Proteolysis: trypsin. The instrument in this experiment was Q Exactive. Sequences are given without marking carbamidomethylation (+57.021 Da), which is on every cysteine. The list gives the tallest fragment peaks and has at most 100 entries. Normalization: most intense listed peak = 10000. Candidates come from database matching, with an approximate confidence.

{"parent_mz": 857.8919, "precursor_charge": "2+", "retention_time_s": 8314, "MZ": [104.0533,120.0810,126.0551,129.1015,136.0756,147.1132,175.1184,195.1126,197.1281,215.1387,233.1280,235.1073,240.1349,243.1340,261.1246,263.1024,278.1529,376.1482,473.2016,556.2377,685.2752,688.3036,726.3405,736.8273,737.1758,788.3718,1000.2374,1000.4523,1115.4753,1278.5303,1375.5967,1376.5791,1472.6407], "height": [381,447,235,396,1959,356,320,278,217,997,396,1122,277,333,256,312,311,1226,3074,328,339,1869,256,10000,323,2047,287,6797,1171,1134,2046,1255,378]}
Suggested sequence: ELPPYDPDWYYTR (99%)
Modifications: none
Formula: C82H107N17O24
Intensity explained: 83%
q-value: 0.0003
Neutral mass: 1713.769 Da
Residues whose order the peaks leave open: E1-L2, P7-D8, W9-T12
Labelled peaks: imm Y (136.0756) | y1 (175.1184) | int. PP (195.1126) | a2 (215.1387) | int. PY-CO (233.1280) | b2 (243.1340) | int. PY (261.1246) | int. PYD (376.1482) | int. PPYD (473.2016) | y10++ (688.3036) | y11++ (736.8273) | y5 (788.3718) | y7 (1000.4523) | y8 (1115.4753) | y9 (1278.5303) | y10 (1375.5967) | y11 (1472.6407)